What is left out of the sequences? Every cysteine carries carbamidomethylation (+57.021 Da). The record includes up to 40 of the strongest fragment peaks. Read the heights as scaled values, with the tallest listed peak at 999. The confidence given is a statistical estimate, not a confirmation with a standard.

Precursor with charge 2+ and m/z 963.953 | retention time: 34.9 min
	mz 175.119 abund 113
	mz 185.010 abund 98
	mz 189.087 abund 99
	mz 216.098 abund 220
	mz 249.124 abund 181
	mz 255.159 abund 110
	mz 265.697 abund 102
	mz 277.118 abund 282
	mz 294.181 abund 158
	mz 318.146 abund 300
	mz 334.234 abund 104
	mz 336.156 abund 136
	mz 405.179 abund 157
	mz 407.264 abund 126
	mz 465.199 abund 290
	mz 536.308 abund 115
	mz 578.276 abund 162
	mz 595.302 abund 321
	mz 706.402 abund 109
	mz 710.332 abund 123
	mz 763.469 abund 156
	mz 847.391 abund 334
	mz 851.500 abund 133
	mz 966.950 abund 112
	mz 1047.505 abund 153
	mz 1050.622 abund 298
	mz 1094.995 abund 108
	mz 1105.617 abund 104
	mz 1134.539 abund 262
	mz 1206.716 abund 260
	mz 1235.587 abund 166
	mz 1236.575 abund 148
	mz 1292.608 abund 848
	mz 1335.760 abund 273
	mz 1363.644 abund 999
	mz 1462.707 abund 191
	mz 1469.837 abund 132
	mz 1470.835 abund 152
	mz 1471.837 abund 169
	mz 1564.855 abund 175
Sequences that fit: {"STFEVAGTSTVHDW[Trp->Kynurenin]VMR": "very likely, 85%"}
Elemental formula: C83H127N23O28S
Theoretical neutral mass: 1925.8942 Da
Bonds covered: 12 of 16
From protein: Lipid/polyisoprenoid-binding YceI-like domain-containing protein (Fjoh_1781, A5FJ05)
Residues: 33-49
Species: Flavobacterium johnsoniae
Precursor neutral mass: 1925.891 Da
Order not shown by the fragments: S1-T2, T10-V11, W14-M16
Identified fragments: y1 175.119, b2 189.087, int(TF) 249.124, int(FE) 277.118, b3-H2O 318.146, b3 336.156, int(DW[Trp->Kynurenin]V) 405.179, b4 465.199, y4-NH3 578.276, y4 595.302, y5 710.332, y6 847.391, y8 1047.505, y9 1134.539, y10 1235.587, y11 1292.608, y12 1363.644, y13 1462.707

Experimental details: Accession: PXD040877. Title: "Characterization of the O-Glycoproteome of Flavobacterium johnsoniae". Sample from Flavobacterium johnsoniae UW101. Sample details: strain: UW101; extract: SDS-PAGE gel bands, trypsin digest. Enzymatic digestion was performed using trypsin. The instrument in this experiment was Orbitrap Fusion Lumos.